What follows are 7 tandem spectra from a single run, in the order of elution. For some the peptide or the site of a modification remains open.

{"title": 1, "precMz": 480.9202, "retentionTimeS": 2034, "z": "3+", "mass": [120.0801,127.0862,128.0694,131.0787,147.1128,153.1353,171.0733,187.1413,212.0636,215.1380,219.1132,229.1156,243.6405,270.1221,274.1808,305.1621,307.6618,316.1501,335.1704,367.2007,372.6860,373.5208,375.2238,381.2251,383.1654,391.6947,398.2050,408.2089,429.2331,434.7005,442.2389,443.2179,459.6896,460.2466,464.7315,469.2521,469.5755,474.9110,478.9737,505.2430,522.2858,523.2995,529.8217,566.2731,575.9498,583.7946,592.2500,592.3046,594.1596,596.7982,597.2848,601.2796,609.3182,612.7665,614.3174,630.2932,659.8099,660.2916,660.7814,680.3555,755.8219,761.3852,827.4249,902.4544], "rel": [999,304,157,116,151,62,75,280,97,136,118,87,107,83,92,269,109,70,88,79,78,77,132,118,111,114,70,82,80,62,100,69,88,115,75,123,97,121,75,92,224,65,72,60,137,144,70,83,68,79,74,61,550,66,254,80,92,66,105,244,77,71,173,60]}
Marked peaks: 147.1128 -> y1 +K, 375.2238 -> y3 +ID, 522.2858 -> y4 +F, 609.3182 -> y5 +S, 305.1621 -> y5^2, 680.3555 -> y6 +A, 827.4249 -> y7 +F, 215.1380 -> b2 +TL, 443.2179 -> b4 +NN, 614.3174 -> b5 +K(+43.01), 307.6618 -> b5^2, 761.3852 -> b6 +F, 592.3046 -> y5-NH3, 597.2848 -> b5-NH3, 372.6860 -> b6-NH3^2, 408.2089 -> b7-NH3^2, 187.1413 -> a2, 474.9110 -> parent-H2O^3, 229.1156 -> int. ID, 120.0801 -> Imm-F
Putative peptide: TLNNK(+43.01)FASFIDK (prob. 0.80); or (+43.01)-TLNNKFASFIDK (prob. 0.05)
Measured neutral mass: 1439.739 Da

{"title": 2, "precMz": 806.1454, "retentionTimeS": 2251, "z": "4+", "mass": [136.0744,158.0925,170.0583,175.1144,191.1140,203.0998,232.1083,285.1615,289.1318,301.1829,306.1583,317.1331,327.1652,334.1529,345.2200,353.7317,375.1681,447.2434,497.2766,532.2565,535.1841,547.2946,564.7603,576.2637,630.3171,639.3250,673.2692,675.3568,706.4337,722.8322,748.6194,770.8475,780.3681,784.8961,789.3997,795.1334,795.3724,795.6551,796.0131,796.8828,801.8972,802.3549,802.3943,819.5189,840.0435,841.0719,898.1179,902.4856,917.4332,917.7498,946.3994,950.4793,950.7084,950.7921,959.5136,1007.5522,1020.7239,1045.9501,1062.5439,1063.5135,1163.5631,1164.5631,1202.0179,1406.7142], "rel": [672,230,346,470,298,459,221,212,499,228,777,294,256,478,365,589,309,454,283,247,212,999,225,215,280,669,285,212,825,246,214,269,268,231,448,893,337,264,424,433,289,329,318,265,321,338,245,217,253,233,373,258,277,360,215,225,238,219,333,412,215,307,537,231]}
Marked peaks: 706.4337 -> y6, 819.5189 -> y7 +L, 639.3250 -> y11^2, 203.0998 -> b2 +TT, 1202.0179 -> b23^2, 917.4332 -> b26^3 +LPH, 158.0925 -> y1-NH3, 630.3171 -> y11-H2O^2, 801.8972 -> parent-NH3^4, 136.0744 -> Imm-Y
Putative peptide: TTGIVMDSGDGVTHTVPIYEGYALPHAILR + a calcium ion in place of two protons (+37.947 Da) (site open) (prob. 0.40)
Measured neutral mass: 3220.552 Da

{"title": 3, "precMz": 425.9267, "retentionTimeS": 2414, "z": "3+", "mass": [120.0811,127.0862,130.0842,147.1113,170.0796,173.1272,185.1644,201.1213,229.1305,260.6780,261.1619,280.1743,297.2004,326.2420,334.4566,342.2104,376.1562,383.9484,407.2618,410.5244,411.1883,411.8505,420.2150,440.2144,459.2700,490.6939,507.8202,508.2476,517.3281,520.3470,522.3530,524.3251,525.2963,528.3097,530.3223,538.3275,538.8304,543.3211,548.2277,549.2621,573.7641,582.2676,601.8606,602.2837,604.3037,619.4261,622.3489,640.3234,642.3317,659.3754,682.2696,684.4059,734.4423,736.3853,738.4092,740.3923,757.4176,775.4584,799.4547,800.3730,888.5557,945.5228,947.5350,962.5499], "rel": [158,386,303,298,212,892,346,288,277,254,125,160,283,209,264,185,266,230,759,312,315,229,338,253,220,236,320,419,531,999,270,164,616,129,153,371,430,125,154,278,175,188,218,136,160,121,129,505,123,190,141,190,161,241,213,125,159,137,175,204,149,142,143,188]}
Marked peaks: 147.1113 -> y1 +K, 407.2618 -> y3 +FL, 520.3470 -> y4 +L, 260.6780 -> y4^2, 619.4261 -> y5 +V, 734.4423 -> y6 +D, 962.5499 -> y8 +GK(+43.01), 538.3275 -> y9^2 +L, 201.1213 -> b2 +SL, 130.0842 -> y1-NH3, 945.5228 -> y8-NH3, 524.3251 -> b5-H2O, 525.2963 -> b5-NH3, 640.3234 -> b6-NH3, 738.4092 -> b7-H2O, 173.1272 -> a2, 342.2104 -> int. LGK(+43.01), 120.0811 -> Imm-F, 538.8304 -> y9^2 M+1
Putative peptide: SLLGK(+43.01)DVLFLK (prob. 0.90)
Modified residues: carbamylation on K5
Explained intensity: 41%
Measured neutral mass: 1274.758 Da

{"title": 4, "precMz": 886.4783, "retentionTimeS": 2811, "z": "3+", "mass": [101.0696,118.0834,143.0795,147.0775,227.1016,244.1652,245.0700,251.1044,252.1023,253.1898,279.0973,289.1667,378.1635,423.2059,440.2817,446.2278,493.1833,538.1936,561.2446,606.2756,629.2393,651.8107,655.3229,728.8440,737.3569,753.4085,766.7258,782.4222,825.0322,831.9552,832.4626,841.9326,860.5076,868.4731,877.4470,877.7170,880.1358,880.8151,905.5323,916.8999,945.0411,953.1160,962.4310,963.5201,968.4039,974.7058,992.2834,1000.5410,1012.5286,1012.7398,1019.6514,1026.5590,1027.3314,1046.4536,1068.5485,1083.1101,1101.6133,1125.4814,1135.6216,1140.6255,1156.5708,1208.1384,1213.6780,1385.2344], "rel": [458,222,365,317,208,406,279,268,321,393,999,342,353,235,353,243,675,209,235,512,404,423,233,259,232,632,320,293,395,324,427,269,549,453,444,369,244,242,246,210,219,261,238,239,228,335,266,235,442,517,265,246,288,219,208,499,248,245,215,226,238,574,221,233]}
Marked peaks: 244.1652 -> y2 +PK, 868.4731 -> y8, 831.9552 -> y15^2, 945.0411 -> y17^2 +LI, 1026.5590 -> y18^2 +Y, 1083.1101 -> y19^2 +L, 1140.6255 -> y20^2 +D, 279.0973 -> b2 +DY, 378.1635 -> b3 +V, 493.1833 -> b4 +D, 606.2756 -> b5 +L, 753.4085 -> y7-H2O, 963.5201 -> b17-H2O^2, 251.1044 -> a2, 880.8151 -> parent-NH3^3, 832.4626 -> y15^2 M+1
Putative peptide: DYVDLYLIHFPVSVKPGEEVIPK (prob. 0.90)
Modified residues: none
Explained intensity: 32%
Measured neutral mass: 2656.413 Da
Cleavage: one end was not made by the enzyme

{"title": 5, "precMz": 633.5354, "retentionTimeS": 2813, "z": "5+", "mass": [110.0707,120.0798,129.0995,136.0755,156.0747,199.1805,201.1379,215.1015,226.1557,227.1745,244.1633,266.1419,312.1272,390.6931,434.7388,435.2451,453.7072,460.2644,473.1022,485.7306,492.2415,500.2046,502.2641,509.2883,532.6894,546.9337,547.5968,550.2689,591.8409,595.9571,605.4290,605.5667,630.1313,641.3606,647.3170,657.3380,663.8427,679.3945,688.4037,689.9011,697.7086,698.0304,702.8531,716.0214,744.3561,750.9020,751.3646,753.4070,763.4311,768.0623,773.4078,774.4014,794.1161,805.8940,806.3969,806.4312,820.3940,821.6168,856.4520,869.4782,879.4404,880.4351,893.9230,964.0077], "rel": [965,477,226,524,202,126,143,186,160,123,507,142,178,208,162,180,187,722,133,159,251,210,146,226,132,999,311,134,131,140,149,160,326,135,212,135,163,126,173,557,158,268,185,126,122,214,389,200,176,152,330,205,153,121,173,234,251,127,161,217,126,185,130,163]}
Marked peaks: nothing assigned
Putative peptide: not identified
Measured neutral mass: 3162.641 Da

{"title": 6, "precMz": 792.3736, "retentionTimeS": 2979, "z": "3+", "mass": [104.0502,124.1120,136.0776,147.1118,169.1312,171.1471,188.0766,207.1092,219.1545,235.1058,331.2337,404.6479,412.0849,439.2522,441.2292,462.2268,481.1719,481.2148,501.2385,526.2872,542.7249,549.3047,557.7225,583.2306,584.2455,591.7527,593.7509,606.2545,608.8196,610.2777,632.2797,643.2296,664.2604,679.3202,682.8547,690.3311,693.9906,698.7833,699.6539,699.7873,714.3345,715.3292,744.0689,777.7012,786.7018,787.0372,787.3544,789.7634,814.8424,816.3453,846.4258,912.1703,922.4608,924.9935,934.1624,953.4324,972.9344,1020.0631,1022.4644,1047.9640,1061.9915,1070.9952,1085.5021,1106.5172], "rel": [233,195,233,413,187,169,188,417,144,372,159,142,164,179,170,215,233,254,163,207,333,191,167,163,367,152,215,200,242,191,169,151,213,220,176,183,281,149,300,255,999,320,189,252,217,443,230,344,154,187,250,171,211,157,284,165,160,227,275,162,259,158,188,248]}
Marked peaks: nothing assigned
Putative peptide: no peptide assigned
Measured neutral mass: 2374.099 Da

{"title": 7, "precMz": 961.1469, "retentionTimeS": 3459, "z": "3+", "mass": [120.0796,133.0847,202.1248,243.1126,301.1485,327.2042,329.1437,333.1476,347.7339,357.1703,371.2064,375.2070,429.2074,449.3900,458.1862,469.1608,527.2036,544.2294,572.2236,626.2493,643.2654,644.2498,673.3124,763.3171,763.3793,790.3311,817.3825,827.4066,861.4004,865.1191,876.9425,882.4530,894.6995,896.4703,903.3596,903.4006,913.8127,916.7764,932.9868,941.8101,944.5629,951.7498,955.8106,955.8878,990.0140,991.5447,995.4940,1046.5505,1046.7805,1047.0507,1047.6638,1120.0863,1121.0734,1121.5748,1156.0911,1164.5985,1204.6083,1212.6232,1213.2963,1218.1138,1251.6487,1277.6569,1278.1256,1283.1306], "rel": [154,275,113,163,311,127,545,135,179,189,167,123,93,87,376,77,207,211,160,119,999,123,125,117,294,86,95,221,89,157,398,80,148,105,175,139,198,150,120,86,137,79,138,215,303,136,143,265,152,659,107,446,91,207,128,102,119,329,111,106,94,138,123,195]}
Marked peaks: 1251.6487 -> y10, 932.9868 -> y15^2, 990.0140 -> y16^2 +N, 1046.5505 -> y17^2 +L, 1120.0863 -> y18^2 +F, 1212.6232 -> y20^2 +NA, 329.1437 -> b3 +(+43.01)-GDL, 458.1862 -> b4 +E, 572.2236 -> b5 +N, 643.2654 -> b6 +A, 790.3311 -> b7 +F, 301.1485 -> a3, 327.2042 -> int. NLV, 120.0796 -> Imm-F
Putative peptide: (+43.01)-GDLENAFLNLVQC(+57.02)IQNKPLYFADR (prob. 0.40)
Measured neutral mass: 2880.419 Da

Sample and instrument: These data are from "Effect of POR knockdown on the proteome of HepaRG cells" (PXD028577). The sample is from Homo sapiens. Sample details: strain: HepaRG; material: differentiated HepaRG cells. Digestion of the proteins employed trypsin. Instrument used: 6550 iFunnel Q-TOF LC/MS.